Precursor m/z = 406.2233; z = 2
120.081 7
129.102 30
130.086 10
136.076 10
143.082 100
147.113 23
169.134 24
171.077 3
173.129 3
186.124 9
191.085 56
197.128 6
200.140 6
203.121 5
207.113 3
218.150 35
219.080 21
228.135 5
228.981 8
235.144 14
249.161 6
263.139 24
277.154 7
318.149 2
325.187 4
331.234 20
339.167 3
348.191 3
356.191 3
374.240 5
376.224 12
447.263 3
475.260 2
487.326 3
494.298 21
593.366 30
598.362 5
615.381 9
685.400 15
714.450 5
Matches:
#1 SMVYLAK (0.99)
Formula: C37H62N8O10S; Theoretical neutral mass: 810.4310 Da; Error: +1.3 ppm; Bond coverage: 5 of 6; Residues whose order the peaks leave open: S1-M2
Matched peaks:
147.11: y1
218.15: y2
331.23: y3
494.30: y4
593.37: y5
219.08: b2
318.15: b3
129.10: y1-H2O
130.09: y1-NH3
200.14: y2-H2O
191.09: a2
235.14: internal VY-CO
249.16: internal YL-CO
263.14: internal VY
277.15: internal YL
348.19: internal YLA
376.22: internal VYL
447.26: internal VYLA
136.08: Y immonium

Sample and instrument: Conditions of this sample: organism: Metallosphaera javensis; material: whole cells; treatment: none (host monoculture). Proteins were proteolysed with trypsin. Peptides were fragmented with HCD and the spectra were recorded on Orbitrap Exploris 480.